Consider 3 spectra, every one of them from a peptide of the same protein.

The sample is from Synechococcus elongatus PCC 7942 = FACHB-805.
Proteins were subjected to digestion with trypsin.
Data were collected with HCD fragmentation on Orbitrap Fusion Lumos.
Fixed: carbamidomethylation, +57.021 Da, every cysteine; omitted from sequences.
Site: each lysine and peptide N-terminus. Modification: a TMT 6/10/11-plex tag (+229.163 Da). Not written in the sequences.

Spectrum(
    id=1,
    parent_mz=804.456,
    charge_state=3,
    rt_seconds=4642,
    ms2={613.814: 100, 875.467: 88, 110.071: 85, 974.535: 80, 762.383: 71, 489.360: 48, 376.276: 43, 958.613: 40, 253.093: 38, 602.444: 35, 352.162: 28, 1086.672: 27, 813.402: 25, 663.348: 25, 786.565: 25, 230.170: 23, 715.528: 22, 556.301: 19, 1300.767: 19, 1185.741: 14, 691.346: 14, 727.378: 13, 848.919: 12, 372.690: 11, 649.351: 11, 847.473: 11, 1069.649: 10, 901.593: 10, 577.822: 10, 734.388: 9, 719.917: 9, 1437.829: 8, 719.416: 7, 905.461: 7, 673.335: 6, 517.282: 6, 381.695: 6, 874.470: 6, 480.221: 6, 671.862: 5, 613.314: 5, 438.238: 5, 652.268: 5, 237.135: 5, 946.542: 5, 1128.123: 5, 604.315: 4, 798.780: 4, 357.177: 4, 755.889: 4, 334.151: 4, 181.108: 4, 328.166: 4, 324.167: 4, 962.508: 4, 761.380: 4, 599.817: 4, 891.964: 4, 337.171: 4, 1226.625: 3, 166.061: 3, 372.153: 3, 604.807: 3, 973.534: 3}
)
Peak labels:
- y(1), 376.276
- y(2), 489.360
- y(3), 602.444
- y(4), 715.528
- y(5), 786.565
- y(6), 901.593
- y(7), 958.613
- y(8), 1086.672
- y(9), 1185.741
- y(10), 1300.767
- y(11), 1437.829
- y(11)(2+), 719.416
- b(3), 517.282
- b(4), 604.315
- b(5), 691.346
- b(6), 762.383
- b(7), 875.467
- b(8), 974.535
- b(9)(2+), 556.301
- b(10), 1226.625
- b(10)(2+), 613.814
- b(11)(2+), 663.348
- b(12)(2+), 727.378
- b(13)(2+), 755.889
- b(14)(2+), 813.402
- b(15)(2+), 848.919
- b(16)(2+), 905.461
- y(8)-NH3, 1069.649
- b(5)-H2O, 673.335
- b(10)-H2O(2+), 604.807
- a(6), 734.388
- a(7), 847.473
- a(8), 946.542
- precursor-NH3(3+), 798.780
- internal VH, 237.135
- internal HD, 253.093
- internal VHD, 352.162
- internal GN[Deamidated]AL, 357.177
- internal QGN[Deamidated]A, 372.153
- internal HDVQ, 480.221
- imm(H), 110.071
- tag ion, 230.170
- y(11)(2+) iso1, 719.917
ID: GTESSAIVHDVQGN[Deamidated]ALILK (confidence 0.99)

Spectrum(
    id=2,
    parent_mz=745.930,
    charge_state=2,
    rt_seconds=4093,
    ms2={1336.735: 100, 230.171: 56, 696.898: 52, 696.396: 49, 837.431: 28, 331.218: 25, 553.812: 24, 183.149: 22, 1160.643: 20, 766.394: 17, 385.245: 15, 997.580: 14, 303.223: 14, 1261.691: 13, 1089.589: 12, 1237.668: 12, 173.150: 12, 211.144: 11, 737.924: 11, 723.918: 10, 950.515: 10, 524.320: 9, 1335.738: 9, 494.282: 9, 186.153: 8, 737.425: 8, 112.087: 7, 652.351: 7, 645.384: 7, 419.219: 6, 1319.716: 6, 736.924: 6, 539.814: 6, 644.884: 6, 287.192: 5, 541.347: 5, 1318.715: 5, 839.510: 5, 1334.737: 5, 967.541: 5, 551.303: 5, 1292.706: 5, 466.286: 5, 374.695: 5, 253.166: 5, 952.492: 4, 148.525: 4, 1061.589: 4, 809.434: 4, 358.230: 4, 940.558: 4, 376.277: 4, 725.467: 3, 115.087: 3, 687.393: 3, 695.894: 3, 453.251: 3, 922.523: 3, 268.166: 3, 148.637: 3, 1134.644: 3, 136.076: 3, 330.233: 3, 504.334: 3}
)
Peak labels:
- y(4), 385.245
- y(5), 541.347
- y(7), 725.467
- y(8), 839.510
- y(9), 940.558
- y(10), 997.580
- y(11), 1160.643
- b(1), 331.218
- b(2), 494.282
- b(3), 551.303
- b(4), 652.351
- b(5), 766.394
- b(6), 837.431
- b(7), 950.515
- b(8)(2+), 553.812
- b(11)(2+), 687.393
- y(5)-NH3, 524.320
- b(8)-NH3, 1089.589
- a(1), 303.223
- a(2), 466.286
- a(6), 809.434
- a(7), 922.523
- precursor-H2O(2+), 736.924
- internal PIG, 268.166
- imm(R-NH3), 112.087
- imm(Y), 136.076
- tag ion, 230.171
- precursor-H2O(2+) iso1, 737.425
- precursor-H2O(2+) iso2, 737.924
ID: TYGTNAIRPIGV (confidence 0.99)

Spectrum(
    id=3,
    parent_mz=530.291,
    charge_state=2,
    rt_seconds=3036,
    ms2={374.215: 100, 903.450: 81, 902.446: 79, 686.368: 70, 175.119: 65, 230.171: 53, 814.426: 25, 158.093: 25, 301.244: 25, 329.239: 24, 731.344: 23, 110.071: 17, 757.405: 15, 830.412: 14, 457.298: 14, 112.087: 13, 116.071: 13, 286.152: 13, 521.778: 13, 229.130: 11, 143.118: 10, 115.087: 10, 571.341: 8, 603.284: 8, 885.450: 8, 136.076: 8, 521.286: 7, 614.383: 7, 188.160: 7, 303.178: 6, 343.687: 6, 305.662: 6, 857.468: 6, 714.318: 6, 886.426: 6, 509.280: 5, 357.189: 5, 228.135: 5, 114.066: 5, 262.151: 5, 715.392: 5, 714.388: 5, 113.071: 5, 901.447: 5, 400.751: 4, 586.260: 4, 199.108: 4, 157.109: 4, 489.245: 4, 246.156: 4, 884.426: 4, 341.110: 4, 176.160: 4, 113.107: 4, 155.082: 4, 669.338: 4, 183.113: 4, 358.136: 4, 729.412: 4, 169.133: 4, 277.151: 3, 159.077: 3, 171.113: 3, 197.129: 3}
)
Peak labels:
- y(1), 175.119
- y(2), 246.156
- y(3), 303.178
- y(4), 374.215
- y(5), 489.245
- y(6), 603.284
- y(7), 731.344
- b(1), 329.239
- b(2), 457.298
- b(3), 571.341
- b(4), 686.368
- b(5), 757.405
- b(6), 814.426
- y(1)-H2O, 157.109
- y(1)-NH3, 158.093
- y(2)-NH3, 229.130
- y(3)-NH3, 286.152
- y(4)-NH3, 357.189
- y(6)-NH3, 586.260
- y(7)-NH3, 714.318
- b(4)-NH3, 669.338
- a(1), 301.244
- a(5), 729.412
- precursor-H2O(2+), 521.286
- precursor-NH3(2+), 521.778
- internal QND, 358.136
- imm(R-NH3), 112.087
- tag ion, 230.171
ID: VQNDAGAR (confidence 0.99)

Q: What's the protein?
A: Uncharacterized protein (Synpcc7942_1434, Q31NA5).

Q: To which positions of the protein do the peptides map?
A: GTESSAIVHDVQGNALILK (77-95), TYGTNAIRPIGV (116-127), VQNDAGAR (154-161).

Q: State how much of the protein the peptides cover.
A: Covered: 39 of 199 residues = 20%.